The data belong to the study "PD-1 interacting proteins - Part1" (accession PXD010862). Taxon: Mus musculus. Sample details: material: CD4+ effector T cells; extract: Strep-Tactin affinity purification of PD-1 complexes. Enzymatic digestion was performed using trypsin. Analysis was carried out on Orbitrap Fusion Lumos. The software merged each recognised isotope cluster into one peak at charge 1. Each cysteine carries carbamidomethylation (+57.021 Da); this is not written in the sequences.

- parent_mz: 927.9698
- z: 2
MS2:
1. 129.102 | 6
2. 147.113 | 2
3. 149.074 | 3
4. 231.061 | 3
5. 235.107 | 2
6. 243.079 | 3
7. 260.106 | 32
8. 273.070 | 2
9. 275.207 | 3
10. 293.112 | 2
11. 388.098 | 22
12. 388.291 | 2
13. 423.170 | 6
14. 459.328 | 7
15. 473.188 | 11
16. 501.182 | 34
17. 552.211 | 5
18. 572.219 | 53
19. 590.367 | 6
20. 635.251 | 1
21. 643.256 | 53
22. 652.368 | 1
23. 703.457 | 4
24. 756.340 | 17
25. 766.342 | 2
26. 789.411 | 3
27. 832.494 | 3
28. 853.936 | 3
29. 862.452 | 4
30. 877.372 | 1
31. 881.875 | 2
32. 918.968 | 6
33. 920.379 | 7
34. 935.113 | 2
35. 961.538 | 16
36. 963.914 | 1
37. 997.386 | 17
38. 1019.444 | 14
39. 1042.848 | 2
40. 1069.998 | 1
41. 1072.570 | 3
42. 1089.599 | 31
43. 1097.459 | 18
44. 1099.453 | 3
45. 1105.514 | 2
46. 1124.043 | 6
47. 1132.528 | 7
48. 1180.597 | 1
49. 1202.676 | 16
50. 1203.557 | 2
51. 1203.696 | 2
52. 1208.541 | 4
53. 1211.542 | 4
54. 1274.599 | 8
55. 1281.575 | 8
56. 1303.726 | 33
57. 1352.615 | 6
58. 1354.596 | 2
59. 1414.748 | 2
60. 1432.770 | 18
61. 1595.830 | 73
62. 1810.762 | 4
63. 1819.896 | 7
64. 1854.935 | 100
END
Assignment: MQYETLQEELMALKK [99%]
PTMs: none | Molecular formula: C81H135N19O26S2 | Theoretical neutral mass: 1853.9267 Da | Precursor error: -0.9 ppm | Share of listed intensity explained: 54% | Bonds covered: 14 of 14 | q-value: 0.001 | Peptide ends: one end was not made by the enzyme | Residues the ladder does not order: none
Annotated peaks: [(129.102, "y1-H2O"), (147.113, "y1"), (243.079, "b2-NH3"), (260.106, "b2"), (275.207, "y2"), (388.291, "y3"), (423.170, "b3"), (459.328, "y4"), (552.211, "b4"), (590.367, "y5"), (635.251, "b5-H2O"), (652.368, "y11 2+"), (703.457, "y6"), (766.342, "b6"), (789.411, "y13-H2O 2+"), (832.494, "y7"), (853.936, "y14-NH3 2+"), (862.452, "y14 2+"), (877.372, "b7-NH3"), (918.968, "precursor-H2O 2+"), (961.538, "y8"), (1072.570, "y9-NH3"), (1089.599, "y9"), (1202.676, "y10"), (1303.726, "y11"), (1414.748, "y12-H2O"), (1432.770, "y12"), (1595.830, "y13"), (1854.935, "precursor")]